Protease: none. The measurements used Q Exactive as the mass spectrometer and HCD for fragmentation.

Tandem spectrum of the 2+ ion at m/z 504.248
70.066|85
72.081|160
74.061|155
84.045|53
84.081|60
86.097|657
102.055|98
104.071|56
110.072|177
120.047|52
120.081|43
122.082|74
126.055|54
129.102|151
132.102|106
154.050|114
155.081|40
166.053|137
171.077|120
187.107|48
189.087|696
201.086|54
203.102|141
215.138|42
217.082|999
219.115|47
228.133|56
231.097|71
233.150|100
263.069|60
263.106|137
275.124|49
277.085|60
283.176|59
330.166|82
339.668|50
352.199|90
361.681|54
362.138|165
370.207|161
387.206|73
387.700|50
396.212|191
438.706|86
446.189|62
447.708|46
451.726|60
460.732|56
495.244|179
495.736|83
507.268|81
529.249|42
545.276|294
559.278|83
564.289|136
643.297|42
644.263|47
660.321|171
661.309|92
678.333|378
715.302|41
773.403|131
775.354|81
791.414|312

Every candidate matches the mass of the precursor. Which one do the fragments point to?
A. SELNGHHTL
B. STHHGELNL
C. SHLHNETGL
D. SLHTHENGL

SELNGHHTL, candidate A.

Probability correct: 0.99
Fragment matches: 132.10 y1, 233.15 y2, 370.21 y3, 507.27 y4, 564.29 y5, 678.33 y6, 339.67 y6(2+), 791.41 y7, 396.21 y7(2+), 460.73 y8(2+), 217.08 b2, 330.17 b3, 775.35 b7, 438.71 b8(2+), 215.14 y2-18, 352.20 y3-18, 660.32 y6-18, 661.31 y6-17, 773.40 y7-18, 387.21 y7-18(2+), 387.70 y7-17(2+), 451.73 y8-18(2+), 189.09 a2, 495.24 parent-18(2+), 495.74 parent-17(2+), 228.13 int LN, 275.12 int HH, 446.19 int NGHH, 74.06 T immonium, 84.05 E-18 immonium, 86.10 L/I immonium, 102.06 E immonium, 110.07 H immonium